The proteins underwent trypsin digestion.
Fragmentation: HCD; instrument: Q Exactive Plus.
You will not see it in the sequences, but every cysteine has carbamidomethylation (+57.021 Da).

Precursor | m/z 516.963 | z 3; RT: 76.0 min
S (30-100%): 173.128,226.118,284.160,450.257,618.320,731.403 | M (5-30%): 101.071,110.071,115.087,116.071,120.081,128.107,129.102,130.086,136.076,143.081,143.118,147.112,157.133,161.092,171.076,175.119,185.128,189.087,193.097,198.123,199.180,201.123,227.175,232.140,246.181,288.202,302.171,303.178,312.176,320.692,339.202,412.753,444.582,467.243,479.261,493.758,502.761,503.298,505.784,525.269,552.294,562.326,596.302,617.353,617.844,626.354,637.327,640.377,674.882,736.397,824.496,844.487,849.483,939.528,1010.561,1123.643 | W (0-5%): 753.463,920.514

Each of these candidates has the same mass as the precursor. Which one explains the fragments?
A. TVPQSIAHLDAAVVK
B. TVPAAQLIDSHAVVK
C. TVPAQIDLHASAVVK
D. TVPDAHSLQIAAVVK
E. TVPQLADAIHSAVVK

Option E. b and y ions matched to peaks: 8 for A, 8 for B, 9 for C, 6 for D and 16 for E.

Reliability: 0.99
Matched peaks:
* 173.128 = y3++
* 450.257 = y13+++
* 201.123 = b2
* 147.112 = y1
* 129.102 = y1-H2O
* 674.882 = y13++
* 562.326 = y11++
* 640.377 = y6
* 1010.561 = y10
* 617.844 = y12-NH3++
* 1123.643 = y11
* 130.086 = y1-NH3
* 320.692 = y6++
* 339.202 = internal-PQL
* 101.071 = Imm-Q
* 617.353 = y12-H2O++
* 110.071 = Imm-H
* 505.784 = y10++
* 246.181 = y2
* 626.354 = y12++
* 939.528 = y9
* 412.753 = y8++
* 312.176 = y6-NH3++
* 596.302 = internal-PQLADA
* 824.496 = y8
* 525.269 = internal-PQLAD
* 753.463 = y7